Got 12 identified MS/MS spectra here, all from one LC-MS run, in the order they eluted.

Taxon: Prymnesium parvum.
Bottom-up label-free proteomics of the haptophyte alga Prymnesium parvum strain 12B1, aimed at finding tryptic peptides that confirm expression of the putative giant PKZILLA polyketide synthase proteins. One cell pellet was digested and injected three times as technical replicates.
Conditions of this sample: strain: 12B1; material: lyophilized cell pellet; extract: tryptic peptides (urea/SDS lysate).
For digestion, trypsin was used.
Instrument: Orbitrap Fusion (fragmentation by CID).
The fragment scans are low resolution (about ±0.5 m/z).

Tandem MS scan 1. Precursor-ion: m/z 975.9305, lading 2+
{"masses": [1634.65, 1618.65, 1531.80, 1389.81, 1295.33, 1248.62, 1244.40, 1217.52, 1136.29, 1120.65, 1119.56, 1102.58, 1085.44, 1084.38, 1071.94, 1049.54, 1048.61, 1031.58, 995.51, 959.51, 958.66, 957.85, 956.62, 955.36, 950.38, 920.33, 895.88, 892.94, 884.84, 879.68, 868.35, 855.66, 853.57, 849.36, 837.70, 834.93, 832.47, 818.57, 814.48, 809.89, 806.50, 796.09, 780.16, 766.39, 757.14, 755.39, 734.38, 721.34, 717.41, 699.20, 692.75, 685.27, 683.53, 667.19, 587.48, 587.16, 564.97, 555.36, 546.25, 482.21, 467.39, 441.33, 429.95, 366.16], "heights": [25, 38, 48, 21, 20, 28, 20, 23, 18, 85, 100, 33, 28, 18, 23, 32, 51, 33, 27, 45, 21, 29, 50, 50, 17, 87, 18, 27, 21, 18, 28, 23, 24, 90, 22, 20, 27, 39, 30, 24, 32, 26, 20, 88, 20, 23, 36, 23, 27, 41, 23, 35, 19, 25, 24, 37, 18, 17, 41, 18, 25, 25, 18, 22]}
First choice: ASSSSPDAEAAGADTSGTAAAR
Estimated confidence: 99%
Runners-up: -
Mods: none; Mass error: -5.0 ppm; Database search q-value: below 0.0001; From protein: SAP domain-containing protein (AB1Y20_000751, A0AB34K7J8); Precursor neutral mass: 1949.846 Da; Order not fixed by the main ion series: A1-S3, P6-A8, A11-G12, T15-S16, G17-A19, A20-R22
Fragment matches:
1119.56 → y13
849.36 → y9
766.39 → y17++
920.33 → y10
1120.65 → y13 13C
1048.61 → y12
1531.80 → y17
546.25 → y6
1618.65 → y18
734.38 → y8
685.27 → b8-H2O
1102.58 → b13
1031.58 → b12
1049.54 → y12 13C
814.48 → b9-H2O
1248.62 → y14
832.47 → b9 or y9-NH3
717.41 → y8-NH3
1634.65 → b19
809.89 → y18++
853.57 → y19++
1217.52 → b14
1084.38 → b13-H2O

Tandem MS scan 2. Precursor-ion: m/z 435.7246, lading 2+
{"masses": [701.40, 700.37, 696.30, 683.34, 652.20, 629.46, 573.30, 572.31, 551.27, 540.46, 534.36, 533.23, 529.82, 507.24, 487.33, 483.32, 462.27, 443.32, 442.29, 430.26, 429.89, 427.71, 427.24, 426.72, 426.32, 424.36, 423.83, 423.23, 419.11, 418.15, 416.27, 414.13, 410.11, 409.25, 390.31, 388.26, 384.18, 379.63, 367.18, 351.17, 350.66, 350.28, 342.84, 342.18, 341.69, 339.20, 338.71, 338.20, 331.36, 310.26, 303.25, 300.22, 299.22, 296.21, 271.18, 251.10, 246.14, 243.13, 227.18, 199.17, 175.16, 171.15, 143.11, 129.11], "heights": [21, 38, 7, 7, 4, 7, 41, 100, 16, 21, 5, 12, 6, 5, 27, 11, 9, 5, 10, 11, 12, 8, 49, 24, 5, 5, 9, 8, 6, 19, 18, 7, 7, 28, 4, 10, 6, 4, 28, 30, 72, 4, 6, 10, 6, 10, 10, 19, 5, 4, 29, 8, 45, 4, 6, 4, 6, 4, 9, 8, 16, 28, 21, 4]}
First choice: GLQYAYR
Estimated confidence: 98%
Runners-up: -
Mods: none; Mass error: -5.6 ppm; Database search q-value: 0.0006; From protein: 50S ribosomal protein L20 (AB1Y20_010451, A0AB34ISA2); Precursor neutral mass: 869.435 Da; Order not fixed by the main ion series: G1-L2
Fragment matches:
572.31 → y4
350.66 → y5++
299.22 → b3
573.30 → y4 13C
700.37 → y5
409.25 → y3
171.15 → b2
426.72 → prec-H2O++
143.11 → a2
701.40 → y5 13C
338.20 → y2
175.16 → y1
533.23 → b5
462.27 → b4
410.11 → y3 13C
696.30 → b6
683.34 → y5-NH3
271.18 → a3
534.36 → b5 13C

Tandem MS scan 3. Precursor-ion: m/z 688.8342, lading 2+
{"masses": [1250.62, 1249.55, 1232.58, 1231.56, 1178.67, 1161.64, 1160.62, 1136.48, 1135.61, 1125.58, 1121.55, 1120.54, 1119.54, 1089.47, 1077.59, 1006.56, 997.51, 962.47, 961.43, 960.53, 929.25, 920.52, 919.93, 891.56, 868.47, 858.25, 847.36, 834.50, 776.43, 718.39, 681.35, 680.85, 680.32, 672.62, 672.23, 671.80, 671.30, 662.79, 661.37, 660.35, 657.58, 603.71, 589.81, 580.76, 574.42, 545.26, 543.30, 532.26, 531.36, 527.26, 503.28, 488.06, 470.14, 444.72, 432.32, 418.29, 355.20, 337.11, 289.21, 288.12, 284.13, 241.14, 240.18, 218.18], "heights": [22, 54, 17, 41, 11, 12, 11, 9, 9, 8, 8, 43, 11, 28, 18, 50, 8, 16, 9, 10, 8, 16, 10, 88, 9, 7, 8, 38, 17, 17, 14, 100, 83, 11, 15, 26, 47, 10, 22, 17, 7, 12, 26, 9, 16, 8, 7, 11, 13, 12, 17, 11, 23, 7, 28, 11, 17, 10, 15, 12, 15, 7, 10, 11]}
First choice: KEGTWDEIEAAK
Estimated confidence: 90%
Runners-up: -
Mods: none; Mass error: -5.9 ppm; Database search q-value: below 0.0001; From protein: Glycerol-3-phosphate dehydrogenase [NAD(+)] (AB1Y20_003030, A0AB34J9N5); Precursor neutral mass: 1375.654 Da; Order not fixed by the main ion series: K1-E2, G3-D6, A11-K12
Fragment matches:
680.32 → prec-H2O++
1231.56 → y11-NH3
1232.58 → y11-NH3 13C
660.35 → y6
574.42 → a5
289.21 → y3
531.36 → y5
1119.54 → y10
218.18 → y2
418.29 → y4
240.18 → b2-H2O

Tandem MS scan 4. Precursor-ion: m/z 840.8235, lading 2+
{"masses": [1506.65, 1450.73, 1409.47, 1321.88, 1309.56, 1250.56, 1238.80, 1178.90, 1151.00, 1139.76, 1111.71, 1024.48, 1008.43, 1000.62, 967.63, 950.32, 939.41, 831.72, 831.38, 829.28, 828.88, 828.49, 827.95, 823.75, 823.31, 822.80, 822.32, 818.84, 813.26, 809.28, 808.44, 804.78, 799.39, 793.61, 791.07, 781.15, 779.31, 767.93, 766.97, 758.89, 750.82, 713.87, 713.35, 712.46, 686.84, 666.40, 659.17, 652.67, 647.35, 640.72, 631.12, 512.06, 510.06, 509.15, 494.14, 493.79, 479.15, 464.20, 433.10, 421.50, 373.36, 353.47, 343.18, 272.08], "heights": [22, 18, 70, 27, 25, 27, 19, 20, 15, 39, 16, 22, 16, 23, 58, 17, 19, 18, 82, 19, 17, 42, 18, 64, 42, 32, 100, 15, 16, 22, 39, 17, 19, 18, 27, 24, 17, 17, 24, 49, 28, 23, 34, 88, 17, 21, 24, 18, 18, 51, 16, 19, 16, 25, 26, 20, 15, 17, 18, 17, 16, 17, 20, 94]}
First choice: IEEGDEDFDEDDPR
Estimated confidence: 90%
Runners-up: -
Mods: none; Mass error: -6.6 ppm; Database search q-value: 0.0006; Precursor neutral mass: 1679.632 Da; Order not fixed by the main ion series: I1-E3, G4-E6, D7-D9, E10-D12
Fragment matches:
272.08 → y2
831.38 → prec-H2O++
1409.47 → b12
1309.56 → y11
1506.65 → b13
631.12 → y5
1008.43 → y8

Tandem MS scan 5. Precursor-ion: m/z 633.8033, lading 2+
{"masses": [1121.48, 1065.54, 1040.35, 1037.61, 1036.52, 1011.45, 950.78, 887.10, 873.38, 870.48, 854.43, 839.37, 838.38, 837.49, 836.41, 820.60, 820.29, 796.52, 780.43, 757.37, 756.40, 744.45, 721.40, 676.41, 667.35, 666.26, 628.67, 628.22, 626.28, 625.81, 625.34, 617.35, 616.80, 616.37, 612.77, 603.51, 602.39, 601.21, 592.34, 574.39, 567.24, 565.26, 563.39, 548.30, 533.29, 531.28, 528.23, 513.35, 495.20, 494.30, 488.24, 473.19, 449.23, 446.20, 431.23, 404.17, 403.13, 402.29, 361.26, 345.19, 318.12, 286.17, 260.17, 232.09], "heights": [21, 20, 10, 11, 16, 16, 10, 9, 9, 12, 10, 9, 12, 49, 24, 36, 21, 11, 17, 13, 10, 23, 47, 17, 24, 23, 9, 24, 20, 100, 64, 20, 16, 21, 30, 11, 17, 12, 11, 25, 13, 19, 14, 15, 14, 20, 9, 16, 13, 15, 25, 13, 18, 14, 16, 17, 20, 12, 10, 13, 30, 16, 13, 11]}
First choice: MADLGLTASEMK
Estimated confidence: 90%
Runners-up: -
Mods: none; Mass error: -5.9 ppm; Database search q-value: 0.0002; From protein: EF-hand domain-containing protein (AB1Y20_010762, A0AB34ISF1); Precursor neutral mass: 1265.592 Da; Order not fixed by the main ion series: M1-D3, S9-K12
Fragment matches:
318.12 → b3
488.24 → b5
836.41 → y8
666.26 → y6
403.13 → a4
565.26 → y5
431.23 → b4
494.30 → y4
260.17 → y2-H2O
601.21 → b6

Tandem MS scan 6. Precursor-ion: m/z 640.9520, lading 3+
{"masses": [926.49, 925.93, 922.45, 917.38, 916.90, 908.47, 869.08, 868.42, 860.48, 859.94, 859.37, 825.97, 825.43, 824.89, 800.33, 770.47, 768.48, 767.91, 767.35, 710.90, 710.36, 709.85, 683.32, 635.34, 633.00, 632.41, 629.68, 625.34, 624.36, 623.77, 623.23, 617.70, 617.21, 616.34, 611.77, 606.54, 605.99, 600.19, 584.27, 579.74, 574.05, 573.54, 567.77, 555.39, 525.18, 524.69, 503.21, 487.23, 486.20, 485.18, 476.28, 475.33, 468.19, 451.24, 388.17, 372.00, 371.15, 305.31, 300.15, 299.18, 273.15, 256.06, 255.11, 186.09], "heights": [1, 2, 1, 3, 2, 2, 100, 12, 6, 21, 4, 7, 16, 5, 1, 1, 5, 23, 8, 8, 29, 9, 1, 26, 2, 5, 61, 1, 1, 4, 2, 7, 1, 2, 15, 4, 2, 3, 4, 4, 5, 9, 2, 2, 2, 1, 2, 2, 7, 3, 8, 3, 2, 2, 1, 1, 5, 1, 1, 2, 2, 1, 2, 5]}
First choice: ANSDDPC(+57.02)LFMSQHLASK
Estimated confidence: 99%
Runners-up: -
Mods: carbamidomethylation on C7; Mass error: -8.5 ppm; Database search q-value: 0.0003; From protein: phosphopyruvate hydratase (AB1Y20_006690, A0AB34IZ43); Precursor neutral mass: 1919.834 Da; Order not fixed by the main ion series: A1-N2, C7-K17
Fragment matches:
635.34 → prec-H2O+++
868.42 → y15++
709.85 → y12++
767.35 → y13++
486.20 → b5-NH3
371.15 → b4-NH3
186.09 → b2
824.89 → y14++
600.19 → b6
485.18 → b5-H2O
487.23 → b5-NH3 13C
273.15 → b3
372.00 → b4-NH3 13C

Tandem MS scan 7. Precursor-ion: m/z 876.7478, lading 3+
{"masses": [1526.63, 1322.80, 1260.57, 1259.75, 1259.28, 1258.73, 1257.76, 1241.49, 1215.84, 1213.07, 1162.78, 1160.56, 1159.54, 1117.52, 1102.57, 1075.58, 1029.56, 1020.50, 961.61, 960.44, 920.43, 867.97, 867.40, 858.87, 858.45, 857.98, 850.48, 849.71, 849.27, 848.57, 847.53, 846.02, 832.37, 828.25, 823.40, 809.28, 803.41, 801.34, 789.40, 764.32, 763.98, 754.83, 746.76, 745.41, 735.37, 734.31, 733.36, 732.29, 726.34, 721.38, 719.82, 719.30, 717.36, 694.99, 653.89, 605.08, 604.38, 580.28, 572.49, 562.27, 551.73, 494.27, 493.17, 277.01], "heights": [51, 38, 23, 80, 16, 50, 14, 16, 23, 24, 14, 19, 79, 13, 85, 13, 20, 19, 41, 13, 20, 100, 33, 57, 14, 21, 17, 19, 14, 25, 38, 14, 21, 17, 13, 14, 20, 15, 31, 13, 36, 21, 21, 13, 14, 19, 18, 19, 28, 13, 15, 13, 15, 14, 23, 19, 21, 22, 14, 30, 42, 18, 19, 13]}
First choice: ASDTAPHLTELGEFGPESNISEAAGK
Estimated confidence: 90%
Runners-up: -
Mods: none; Mass error: -5.1 ppm; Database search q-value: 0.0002; From protein: Phospholipid-transporting ATPase (AB1Y20_008206, A0AB34IU81); Precursor neutral mass: 2627.222 Da; Order not fixed by the main ion series: A1-T9, E10-L11, G12-E13, P16-S18, N19-I20, S21-A24
Fragment matches:
867.97 → y17++
1102.57 → y11
1159.54 → y12
858.87 → y17-H2O++
1526.63 → b15
551.73 → y11++
763.98 → b15++
789.40 → y8
562.27 → y6
726.34 → b14-H2O++
1213.07 → b24++
653.89 → y13++
580.28 → y12++
746.76 → y15++
754.83 → b15-H2O++
803.41 → y16++ or b16-H2O++
920.43 → b18++
1160.56 → y12 13C
1241.49 → b25++
858.45 → y9-H2O

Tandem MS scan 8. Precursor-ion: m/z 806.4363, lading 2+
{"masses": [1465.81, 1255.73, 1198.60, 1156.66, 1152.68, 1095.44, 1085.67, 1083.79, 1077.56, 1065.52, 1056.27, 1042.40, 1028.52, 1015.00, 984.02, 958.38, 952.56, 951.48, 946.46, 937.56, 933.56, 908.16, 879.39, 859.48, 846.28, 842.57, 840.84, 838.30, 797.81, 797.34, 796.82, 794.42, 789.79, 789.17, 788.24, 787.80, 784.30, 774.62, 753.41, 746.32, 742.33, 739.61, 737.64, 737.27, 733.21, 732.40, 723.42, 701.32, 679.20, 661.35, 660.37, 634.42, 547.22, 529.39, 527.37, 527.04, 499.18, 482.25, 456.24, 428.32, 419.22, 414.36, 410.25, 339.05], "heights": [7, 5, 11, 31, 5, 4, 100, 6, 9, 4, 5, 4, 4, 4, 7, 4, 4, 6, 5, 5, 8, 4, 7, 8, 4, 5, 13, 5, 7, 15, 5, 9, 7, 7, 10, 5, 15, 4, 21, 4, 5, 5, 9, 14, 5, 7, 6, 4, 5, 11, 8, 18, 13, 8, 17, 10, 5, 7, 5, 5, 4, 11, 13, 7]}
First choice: GAVEVAPAFQLDPAVK
Estimated confidence: 99%
Runners-up: -
Mods: none; Mass error: -5.4 ppm; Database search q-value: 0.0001; From protein: acylaminoacyl-peptidase (AB1Y20_012945, A0AB34IMS8); Precursor neutral mass: 1610.858 Da; Order not fixed by the main ion series: G1-E4, P7-F9, Q10-L11, P13-V15
Fragment matches:
1085.67 → y10
1156.66 → y11
753.41 → y7-NH3
527.37 → b6
797.34 → prec-H2O++
414.36 → y4
1198.60 → b12
529.39 → y5
1465.81 → b15
1083.79 → b11
456.24 → b5
842.57 → b9
1255.73 → y12
428.32 → a5

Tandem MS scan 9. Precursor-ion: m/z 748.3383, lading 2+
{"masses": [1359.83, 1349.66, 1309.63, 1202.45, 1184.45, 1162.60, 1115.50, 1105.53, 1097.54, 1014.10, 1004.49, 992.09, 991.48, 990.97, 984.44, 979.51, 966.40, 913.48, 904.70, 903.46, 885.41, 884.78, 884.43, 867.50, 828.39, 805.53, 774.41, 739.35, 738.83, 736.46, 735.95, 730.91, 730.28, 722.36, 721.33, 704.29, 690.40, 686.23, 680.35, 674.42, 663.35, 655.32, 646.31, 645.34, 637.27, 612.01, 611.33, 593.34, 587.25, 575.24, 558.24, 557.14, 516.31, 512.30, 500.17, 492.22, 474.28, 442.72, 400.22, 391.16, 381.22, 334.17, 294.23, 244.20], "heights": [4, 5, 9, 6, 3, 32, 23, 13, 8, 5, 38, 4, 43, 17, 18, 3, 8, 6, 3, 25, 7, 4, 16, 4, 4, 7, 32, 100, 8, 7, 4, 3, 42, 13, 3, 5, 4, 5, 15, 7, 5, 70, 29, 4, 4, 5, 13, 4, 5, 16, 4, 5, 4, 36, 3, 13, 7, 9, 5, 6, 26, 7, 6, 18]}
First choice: GEFGTTEYVMSFK
Estimated confidence: 99%
Runners-up: -
Mods: none; Mass error: -5.4 ppm; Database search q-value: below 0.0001; From protein: inorganic diphosphatase (AB1Y20_007923, A0AB34IS95); Precursor neutral mass: 1494.662 Da; Order not fixed by the main ion series: G1-E2
Fragment matches:
739.35 → prec-H2O++
655.32 → y11++
1004.49 → y8
512.30 → y4
1162.60 → y10
774.41 → y6
646.31 → y11-H2O++
381.22 → y3
903.46 → y7
1115.50 → b10
984.44 → b9
575.24 → b6-H2O
611.33 → y5
1105.53 → y9
492.22 → b5
722.36 → b7
1309.63 → y11
1097.54 → b10-H2O
966.40 → b9-H2O
474.28 → b5-H2O
334.17 → b3
294.23 → y2
1202.45 → b11
391.16 → b4
704.29 → b7-H2O
1349.66 → b12
867.50 → b8-H2O
1184.45 → b11-H2O

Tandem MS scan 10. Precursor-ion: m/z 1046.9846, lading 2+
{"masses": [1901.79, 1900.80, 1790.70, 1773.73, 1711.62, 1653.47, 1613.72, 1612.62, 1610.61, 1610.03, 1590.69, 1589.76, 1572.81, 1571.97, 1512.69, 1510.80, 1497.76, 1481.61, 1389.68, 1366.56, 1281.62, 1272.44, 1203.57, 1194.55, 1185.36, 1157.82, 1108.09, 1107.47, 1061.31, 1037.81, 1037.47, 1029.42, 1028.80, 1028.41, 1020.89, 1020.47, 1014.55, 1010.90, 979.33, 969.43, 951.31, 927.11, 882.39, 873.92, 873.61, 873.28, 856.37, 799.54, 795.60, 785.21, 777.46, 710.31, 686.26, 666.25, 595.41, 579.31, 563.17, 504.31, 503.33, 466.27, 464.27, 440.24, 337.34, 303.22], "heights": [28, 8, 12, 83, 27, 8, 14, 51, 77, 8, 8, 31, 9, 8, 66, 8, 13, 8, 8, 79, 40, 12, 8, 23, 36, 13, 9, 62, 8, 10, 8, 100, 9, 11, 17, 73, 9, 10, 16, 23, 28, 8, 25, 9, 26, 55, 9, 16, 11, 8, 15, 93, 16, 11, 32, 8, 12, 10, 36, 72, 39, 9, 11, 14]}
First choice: GFGFATPEEGGEDIFVHQR
Estimated confidence: 90%
Runners-up: -
Mods: none; Mass error: -5.0 ppm; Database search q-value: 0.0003; From protein: CSD domain-containing protein (AB1Y20_000256, A0AB34K7L4); Precursor neutral mass: 2091.955 Da; Order not fixed by the main ion series: G1-T6, P7-E9, G10-D13, F15-V16, Q18-R19
Fragment matches:
1512.69 → y13
1901.79 → b18-NH3
799.54 → y6
686.26 → y5
303.22 → y2
1157.82 → y10
563.17 → b6-H2O
1790.70 → b17
1037.81 → prec-H2O++
440.24 → y3
1389.68 → b14-H2O
579.31 → y10++
1900.80 → b18-H2O

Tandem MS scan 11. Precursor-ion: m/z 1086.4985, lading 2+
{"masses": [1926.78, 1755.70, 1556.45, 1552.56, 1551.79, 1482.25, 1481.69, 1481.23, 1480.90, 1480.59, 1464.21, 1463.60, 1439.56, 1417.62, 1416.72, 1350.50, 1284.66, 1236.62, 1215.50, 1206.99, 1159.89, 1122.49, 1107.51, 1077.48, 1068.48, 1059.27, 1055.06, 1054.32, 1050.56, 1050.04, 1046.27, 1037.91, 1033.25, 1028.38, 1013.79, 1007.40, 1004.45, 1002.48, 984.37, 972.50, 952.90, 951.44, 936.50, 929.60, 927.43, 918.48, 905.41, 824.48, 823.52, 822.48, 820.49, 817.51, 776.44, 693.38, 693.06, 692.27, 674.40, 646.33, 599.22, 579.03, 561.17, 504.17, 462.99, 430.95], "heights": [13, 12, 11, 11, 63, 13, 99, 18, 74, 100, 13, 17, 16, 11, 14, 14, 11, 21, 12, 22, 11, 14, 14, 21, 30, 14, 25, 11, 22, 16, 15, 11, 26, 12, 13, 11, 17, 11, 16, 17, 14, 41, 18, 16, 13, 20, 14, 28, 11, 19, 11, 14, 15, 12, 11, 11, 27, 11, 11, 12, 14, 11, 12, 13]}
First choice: LDGMGFAPFGEVEGDGM(+15.99)TVVK
Estimated confidence: 90%
Runners-up: -
Mods: oxidation on M17; Mass error: -4.2 ppm; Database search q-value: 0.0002; From protein: peptidylprolyl isomerase (AB1Y20_004552, A0AB34IYF0); Precursor neutral mass: 2170.982 Da; Order not fixed by the main ion series: L1-D2, G3-F6, P8-F9, G10-E11, G14-V19, V20-K21
Fragment matches:
1480.59 → y14
1551.79 → y15
951.44 → y9
674.40 → b7-H2O
1050.56 → y10
1236.62 → y12
1077.48 → prec-H2O++
918.48 → b9-H2O
822.48 → y8
936.50 → b9
972.50 → y19++
776.44 → y15++
1122.49 → b11
1350.50 → b13
1926.78 → b19
823.52 → y8 13C
692.27 → b7

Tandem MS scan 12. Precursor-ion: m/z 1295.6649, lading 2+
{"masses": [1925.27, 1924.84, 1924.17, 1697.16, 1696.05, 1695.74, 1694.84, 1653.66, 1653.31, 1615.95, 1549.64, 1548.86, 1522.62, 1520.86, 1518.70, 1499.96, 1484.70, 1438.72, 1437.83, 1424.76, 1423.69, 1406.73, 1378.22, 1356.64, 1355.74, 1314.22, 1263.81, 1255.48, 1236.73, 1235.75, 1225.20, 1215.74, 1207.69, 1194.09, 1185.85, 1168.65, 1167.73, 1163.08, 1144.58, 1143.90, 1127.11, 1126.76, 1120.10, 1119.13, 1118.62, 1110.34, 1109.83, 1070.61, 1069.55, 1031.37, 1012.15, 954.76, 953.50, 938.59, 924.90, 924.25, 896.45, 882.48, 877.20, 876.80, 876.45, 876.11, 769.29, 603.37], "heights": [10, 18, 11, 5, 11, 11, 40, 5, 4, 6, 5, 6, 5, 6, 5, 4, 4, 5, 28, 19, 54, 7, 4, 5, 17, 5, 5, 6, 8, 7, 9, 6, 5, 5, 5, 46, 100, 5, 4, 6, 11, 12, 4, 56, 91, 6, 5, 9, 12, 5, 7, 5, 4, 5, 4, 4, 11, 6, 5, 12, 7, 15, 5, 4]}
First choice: AALVPGNC(+57.02)LPLEGMPPGTVINNVEK
Estimated confidence: 90%
Runners-up: -
Mods: carbamidomethylation on C8; Mass error: -5.5 ppm; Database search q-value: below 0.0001; From protein: 60S ribosomal protein L8 (AB1Y20_016819, A0AB34I923); Precursor neutral mass: 2589.315 Da; Order not fixed by the main ion series: A1-V4, P5-L9, P10-L11, G13-M14, P16-I20, N21-K25
Fragment matches:
1167.73 → y11
1118.62 → y21++
1423.69 → b14
1168.65 → y11 13C
1694.84 → y16
1424.76 → b14 13C
1355.74 → y13
1695.74 → y16 13C
896.45 → b9
1070.61 → y10
1235.75 → b12
1406.73 → b14-NH3
1520.86 → b15
1207.69 → a12
1356.64 → y13 13C
603.37 → y5
1484.70 → y14